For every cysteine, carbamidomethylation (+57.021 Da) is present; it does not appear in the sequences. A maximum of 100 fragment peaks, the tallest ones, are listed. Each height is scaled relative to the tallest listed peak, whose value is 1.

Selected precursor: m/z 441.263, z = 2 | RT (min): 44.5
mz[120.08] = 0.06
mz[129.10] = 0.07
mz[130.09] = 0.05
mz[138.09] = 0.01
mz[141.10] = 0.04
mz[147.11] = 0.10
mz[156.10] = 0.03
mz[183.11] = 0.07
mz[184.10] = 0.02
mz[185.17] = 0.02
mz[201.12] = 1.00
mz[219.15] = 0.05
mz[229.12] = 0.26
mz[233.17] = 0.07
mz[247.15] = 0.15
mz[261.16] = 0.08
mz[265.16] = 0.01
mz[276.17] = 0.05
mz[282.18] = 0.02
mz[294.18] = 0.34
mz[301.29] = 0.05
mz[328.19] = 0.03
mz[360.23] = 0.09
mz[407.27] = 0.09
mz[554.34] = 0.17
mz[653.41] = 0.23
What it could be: {"DLVFIFK": "confident"}
Chemical formula: C45H68N8O10
Calculated mass: 880.5058 Da
Explained intensity: 92%
From protein: Stromelysin-1 (MMP3, P08254)
Position in protein: 350-356
Neutral mass: 880.511 Da
Order taken from the database: D1-L2
Assigned peaks:
y1 +K	147.11
y2 +F	294.18
y3 +I	407.27
y4 +F	554.34
y5 +V	653.41
b2 +DL	229.12
b3 +V	328.19
y1-H2O	129.10
y1-NH3	130.09
y2-H2O	276.17
a2	201.12
internal VF-CO	219.15
internal FI-CO	233.17
internal VF	247.15
internal FI	261.16
internal LVF	360.23
immonium F	120.08

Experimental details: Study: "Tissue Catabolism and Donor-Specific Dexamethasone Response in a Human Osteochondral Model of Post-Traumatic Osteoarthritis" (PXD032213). Sampled organism(s): Homo sapiens. Sample details: material: explant culture medium; clinical group: normal (Collins grade 0-1); treatment: mechanical injury + TNF-alpha/IL-6/sIL-6R; dose: 60% strain impact; 25 ng/mL TNF-alpha + 50 ng/mL IL-6 + 250 ng/mL sIL-6R; time: pooled medium days 3-21; medium: low-glucose phenol red-free DMEM. Digestion was done with trypsin. Spectra from Q Exactive HF-X, fragmentation method HCD.